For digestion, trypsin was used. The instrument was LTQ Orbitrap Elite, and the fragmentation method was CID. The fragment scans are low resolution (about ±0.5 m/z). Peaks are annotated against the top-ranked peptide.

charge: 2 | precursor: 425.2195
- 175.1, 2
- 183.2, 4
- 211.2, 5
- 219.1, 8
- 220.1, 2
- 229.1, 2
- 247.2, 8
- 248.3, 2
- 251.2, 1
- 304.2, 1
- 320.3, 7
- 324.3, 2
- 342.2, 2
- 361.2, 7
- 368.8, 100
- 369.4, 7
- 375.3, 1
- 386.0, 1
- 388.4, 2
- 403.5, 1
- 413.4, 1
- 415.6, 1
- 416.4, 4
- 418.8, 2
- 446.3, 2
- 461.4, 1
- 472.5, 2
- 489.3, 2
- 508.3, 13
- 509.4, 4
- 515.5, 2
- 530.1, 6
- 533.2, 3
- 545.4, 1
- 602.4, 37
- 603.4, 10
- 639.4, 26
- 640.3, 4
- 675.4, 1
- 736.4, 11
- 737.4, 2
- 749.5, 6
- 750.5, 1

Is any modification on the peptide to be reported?
None.

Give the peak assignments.
y3 361.2 | y4 508.3 | y5 639.4 | y5^2 320.3 | y6 736.4 | y6^2 368.8 | b2 211.2 | b4 489.3 | a2 183.2 | precursor-H2O^2 416.4 | y4 iso1 509.4 | y5 iso1 640.3 | y6 iso1 737.4

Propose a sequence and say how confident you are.
LPMFGER - 99%

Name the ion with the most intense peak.
The peak at m/z 368.8 is assigned to y6^2, which represents the last 6 residues (PMFGER), charge 2+.

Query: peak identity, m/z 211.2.
m/z 211.2 is due to b2, that is, the first 2 residues (LP), charge 1+.

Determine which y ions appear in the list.
y3, y4, y5 and y6.